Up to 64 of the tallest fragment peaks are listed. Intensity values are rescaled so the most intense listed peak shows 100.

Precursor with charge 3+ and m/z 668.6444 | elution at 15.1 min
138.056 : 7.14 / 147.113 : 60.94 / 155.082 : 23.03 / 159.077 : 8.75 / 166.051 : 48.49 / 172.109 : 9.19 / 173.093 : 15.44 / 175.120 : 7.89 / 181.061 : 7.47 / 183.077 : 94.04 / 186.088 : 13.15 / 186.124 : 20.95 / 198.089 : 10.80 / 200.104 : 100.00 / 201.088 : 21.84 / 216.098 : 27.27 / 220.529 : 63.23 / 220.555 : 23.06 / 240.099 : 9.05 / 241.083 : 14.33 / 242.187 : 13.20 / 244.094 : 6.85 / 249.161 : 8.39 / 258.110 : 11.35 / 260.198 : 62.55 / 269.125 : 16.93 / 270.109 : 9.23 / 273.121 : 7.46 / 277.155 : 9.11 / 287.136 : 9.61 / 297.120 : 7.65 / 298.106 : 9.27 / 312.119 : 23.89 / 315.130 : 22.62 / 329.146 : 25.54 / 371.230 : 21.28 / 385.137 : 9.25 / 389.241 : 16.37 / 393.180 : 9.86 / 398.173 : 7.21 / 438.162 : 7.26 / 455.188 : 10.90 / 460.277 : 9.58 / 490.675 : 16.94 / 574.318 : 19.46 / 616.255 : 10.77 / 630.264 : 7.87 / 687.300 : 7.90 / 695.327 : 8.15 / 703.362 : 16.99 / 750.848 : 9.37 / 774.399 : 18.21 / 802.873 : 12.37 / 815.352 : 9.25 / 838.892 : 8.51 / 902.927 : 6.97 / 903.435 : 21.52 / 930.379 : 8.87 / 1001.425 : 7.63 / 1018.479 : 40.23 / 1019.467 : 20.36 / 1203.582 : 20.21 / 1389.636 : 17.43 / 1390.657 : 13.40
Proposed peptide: AQEASQGEGKDEAENAELK, 0.99
Modifications: none | Backbone bonds with an ion: 14 of 18 | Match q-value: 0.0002 | Organism: Plasmodium falciparum
Peaks accounted for:
y1 147.113
int. AS 159.077
a2 172.109
int. EA-CO 173.093
b2-NH3 183.077
int. QG 186.088
int. GK 186.124
int. SQ-H2O 198.089
b2 200.104
int. EA 201.088
int. SQ 216.098
int. QE-H2O 240.099
y2-H2O 242.187
int. EN 244.094
int. QE 258.110
y2 260.198
int. ASQ-H2O 269.125
int. SQG 273.121
int. ASQ 287.136
int. QGE-H2O 297.120
b3-NH3 312.119
int. QGE 315.130
b3 329.146
y3-H2O 371.230
y3 389.241
y4 460.277
y5 574.318
y13²⁺ 695.327
y6 703.362
y14-NH3²⁺ 750.848
y7 774.399
y15²⁺ 802.873
y17²⁺ 902.927
y8 903.435
y9-NH3 1001.425
y9 1018.479
y11 1203.582
y13 1389.636

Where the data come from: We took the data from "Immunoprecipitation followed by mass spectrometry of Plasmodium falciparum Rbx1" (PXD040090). Sample organism: Plasmodium falciparum 3D7. Experimental condition: genotype: episomal PfRbx1-myc expression; treatment: Myc-Trap immunoprecipitation; extract: anti-Myc immunoprecipitate eluate. Peptides were produced with trypsin as the protease. Spectra were acquired by HCD fragmentation; the instrument was Q Exactive HF.